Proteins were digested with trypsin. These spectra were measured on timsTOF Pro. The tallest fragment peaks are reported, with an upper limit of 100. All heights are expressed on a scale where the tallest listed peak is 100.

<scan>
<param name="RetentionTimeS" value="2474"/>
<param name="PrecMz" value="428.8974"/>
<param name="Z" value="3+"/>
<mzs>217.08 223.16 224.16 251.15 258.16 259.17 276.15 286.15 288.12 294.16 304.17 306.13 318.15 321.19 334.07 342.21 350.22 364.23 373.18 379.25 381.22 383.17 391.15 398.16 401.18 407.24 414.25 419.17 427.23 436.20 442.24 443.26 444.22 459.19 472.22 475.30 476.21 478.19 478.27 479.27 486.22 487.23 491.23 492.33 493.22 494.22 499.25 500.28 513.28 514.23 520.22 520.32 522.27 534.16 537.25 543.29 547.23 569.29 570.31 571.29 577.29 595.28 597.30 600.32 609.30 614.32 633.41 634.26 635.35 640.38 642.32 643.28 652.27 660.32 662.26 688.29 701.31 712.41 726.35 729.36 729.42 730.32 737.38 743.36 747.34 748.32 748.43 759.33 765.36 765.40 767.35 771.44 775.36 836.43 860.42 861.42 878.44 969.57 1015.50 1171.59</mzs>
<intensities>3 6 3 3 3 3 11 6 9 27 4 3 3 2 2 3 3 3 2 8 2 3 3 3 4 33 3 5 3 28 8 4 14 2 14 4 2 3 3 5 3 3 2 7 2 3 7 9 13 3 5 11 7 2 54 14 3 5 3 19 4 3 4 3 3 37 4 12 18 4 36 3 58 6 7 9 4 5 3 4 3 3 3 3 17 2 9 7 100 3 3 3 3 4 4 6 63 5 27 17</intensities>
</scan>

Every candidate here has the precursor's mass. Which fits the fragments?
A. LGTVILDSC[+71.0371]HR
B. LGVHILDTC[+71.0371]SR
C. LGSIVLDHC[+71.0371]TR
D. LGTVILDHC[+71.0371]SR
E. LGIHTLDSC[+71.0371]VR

LGVHILDTC[+71.0371]SR, choice B.

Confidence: very strong, 99%
Fragment ions: 436.20 is y3; 537.25 is y4; 652.27 is y5; 765.36 is y6; 878.44 is y7; 1015.50 is y8; 1171.59 is y10; 407.24 is b4; 520.32 is b5; 633.41 is b6; 748.43 is b7; 419.17 is y3-17; 520.22 is y4-17; 634.26 is y5-18; 747.34 is y6-18; 748.32 is y6-17; 860.42 is y7-18; 861.42 is y7-17; 499.25 is y8-18(2+); 577.29 is y10-18(2+); 379.25 is a4; 492.33 is a5; 217.08 is int. DT; 294.16 is int. GVH; 364.23 is int. HIL